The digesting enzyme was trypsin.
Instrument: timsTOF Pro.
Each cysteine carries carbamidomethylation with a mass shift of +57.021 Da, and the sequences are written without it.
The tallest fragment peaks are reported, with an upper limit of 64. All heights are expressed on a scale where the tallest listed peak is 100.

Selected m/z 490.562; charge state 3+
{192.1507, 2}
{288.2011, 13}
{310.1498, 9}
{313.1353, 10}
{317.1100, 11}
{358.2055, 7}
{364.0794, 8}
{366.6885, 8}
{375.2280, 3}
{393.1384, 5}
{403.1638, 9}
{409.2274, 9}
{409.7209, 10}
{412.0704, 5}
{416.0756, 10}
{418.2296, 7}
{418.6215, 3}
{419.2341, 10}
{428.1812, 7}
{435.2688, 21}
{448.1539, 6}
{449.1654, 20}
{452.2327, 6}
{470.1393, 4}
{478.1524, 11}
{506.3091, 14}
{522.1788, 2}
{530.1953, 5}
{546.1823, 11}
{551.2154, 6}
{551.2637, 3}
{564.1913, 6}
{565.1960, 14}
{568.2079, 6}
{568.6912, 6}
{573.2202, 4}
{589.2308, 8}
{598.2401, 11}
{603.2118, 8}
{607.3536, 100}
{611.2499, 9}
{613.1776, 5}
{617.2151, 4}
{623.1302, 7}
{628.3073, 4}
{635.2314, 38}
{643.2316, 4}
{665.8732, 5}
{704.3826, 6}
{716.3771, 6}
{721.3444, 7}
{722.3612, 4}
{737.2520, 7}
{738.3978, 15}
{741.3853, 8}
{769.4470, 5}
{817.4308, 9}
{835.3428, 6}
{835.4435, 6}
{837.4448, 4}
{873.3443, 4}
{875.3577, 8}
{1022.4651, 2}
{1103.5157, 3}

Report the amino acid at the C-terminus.
Arginine, R.

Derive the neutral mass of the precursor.
In daltons, 1468.664, from (m/z − 1.00728) × 3.

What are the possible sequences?
FGEDDAPMTAFIR (prob. 99%)

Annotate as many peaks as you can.
  288.20 y2
  409.23 y7-H2O^2
  409.72 y7-NH3^2
  418.23 y7^2
  435.27 y3
  449.17 b4
  506.31 y4
  546.18 b5-H2O
  564.19 b5
  607.35 y5
  617.22 b6-H2O
  635.23 b6
  738.40 y6
  817.43 y7-H2O
  835.44 y7

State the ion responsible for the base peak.
m/z: 607.3536 | Ion: y5 | Description: the last 5 residues (TAFIR), charge 1+

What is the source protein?
30S ribosomal protein S1 (CCNA_03702, A0A0H3CCW5), residues 478 to 490.

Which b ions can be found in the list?
b4, b5 and b6.

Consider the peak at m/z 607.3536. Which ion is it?
What appears at m/z 607.3536 is y5, namely the last 5 residues (TAFIR), charge 1+.